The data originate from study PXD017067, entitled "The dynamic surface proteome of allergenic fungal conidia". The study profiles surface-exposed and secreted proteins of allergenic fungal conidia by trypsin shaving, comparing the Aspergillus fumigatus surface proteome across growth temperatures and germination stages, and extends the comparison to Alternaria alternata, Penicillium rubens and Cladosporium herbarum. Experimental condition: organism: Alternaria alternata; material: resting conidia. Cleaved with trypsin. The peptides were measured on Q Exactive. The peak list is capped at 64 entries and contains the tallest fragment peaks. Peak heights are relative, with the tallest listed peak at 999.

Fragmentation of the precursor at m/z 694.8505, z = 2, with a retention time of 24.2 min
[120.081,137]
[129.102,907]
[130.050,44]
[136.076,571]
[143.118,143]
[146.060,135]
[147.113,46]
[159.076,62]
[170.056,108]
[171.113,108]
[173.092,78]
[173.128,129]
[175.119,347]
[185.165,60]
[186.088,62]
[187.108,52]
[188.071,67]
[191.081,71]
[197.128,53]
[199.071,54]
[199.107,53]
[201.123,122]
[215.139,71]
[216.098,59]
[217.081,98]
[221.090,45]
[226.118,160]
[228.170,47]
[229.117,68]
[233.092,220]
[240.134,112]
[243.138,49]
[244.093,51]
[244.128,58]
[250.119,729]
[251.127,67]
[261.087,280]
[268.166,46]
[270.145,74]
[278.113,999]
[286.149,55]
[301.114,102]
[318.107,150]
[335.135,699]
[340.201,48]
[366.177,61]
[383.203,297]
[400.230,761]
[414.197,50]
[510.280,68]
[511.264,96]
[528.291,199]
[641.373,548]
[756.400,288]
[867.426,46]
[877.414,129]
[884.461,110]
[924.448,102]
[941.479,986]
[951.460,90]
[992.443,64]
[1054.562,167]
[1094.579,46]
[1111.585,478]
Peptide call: NYGIGQDIQPQR
Confidence: 0.99
Modified residues: none; Elemental formula: C59H93N19O20; Error: +1.5 ppm; Matched intensity: 73%; Bond coverage: 9 of 11; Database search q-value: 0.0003; From protein: 60S ribosomal protein L8 (AA0117_g6787, A0A177D7N9); Residues: 37-48; Neutral mass: 1387.686 Da; Order not shown by the fragments: N1-Y2, P10-Q11
Interpreted peaks:
278.11	b2
941.48	y8
400.23	y3
250.12	a2
335.14	b3
136.08	imm(Y)
641.37	y5
1111.59	y10
175.12	y1
383.20	y3-NH3
756.40	y6
261.09	b2-NH3
528.29	y4
1054.56	y9
226.12	QP internal
318.11	b3-NH3
143.12	GI-CO internal
201.12	DI-CO internal
884.46	y7
171.11	GI internal
301.11	GQD internal
924.45	y8-NH3
511.26	y4-NH3
229.12	DI internal
510.28	y4-H2O
186.09	GQ internal
216.10	QD-CO internal
286.15	y2-NH3
244.09	QD internal
414.20	IGQD internal
867.43	y7-NH3
221.09	YG internal